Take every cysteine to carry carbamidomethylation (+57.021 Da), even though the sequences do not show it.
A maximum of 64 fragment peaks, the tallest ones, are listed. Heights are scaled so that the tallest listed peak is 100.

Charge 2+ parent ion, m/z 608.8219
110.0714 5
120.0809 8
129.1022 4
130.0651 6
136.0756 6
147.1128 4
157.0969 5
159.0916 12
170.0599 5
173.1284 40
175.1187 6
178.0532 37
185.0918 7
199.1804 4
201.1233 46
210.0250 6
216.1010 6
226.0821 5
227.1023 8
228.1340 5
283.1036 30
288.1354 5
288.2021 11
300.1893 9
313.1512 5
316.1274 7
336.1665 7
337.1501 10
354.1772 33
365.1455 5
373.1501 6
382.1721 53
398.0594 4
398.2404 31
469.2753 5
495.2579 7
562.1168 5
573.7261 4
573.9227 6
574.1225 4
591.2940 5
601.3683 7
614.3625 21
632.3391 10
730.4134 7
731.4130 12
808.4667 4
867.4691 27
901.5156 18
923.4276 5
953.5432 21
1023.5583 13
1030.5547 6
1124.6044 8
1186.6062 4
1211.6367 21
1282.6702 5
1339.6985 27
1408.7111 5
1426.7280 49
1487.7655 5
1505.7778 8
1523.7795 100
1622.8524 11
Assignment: WEGLVYAPPGK
Estimated probability: 0.90
PTMs: none; Calculated monoisotopic mass: 1215.6288 Da; Error: +0.4 ppm; Matched intensity: 15%; Bonds covered: 8 of 10; Protein match: Thyroid hormone receptor-associated protein 3 (THRAP3, Q9Y2W1); Organism: Homo sapiens; Precursor neutral mass: 1215.629 Da
Explained peaks:
y1	147.1128
y4	398.2404
y5	469.2753
y6	632.3391
y7	731.4130
y9	901.5156
y10	1030.5547
b2	316.1274
b3	373.1501
y1-H2O	129.1022
a2	288.1354
immonium Y	136.0756
immonium W	159.0916

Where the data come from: Derived from Homo sapiens. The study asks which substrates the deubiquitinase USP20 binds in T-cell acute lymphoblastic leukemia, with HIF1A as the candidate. The sample: material: cell lysate immunoprecipitate; genotype: USP20-Flag overexpression; treatment: control IgG pull-down. The proteins had been digested by trypsin. Instrument = Orbitrap Exploris 480. The peak lists were processed by MaxQuant, which moves fragments of known charge to their 1+ m/z.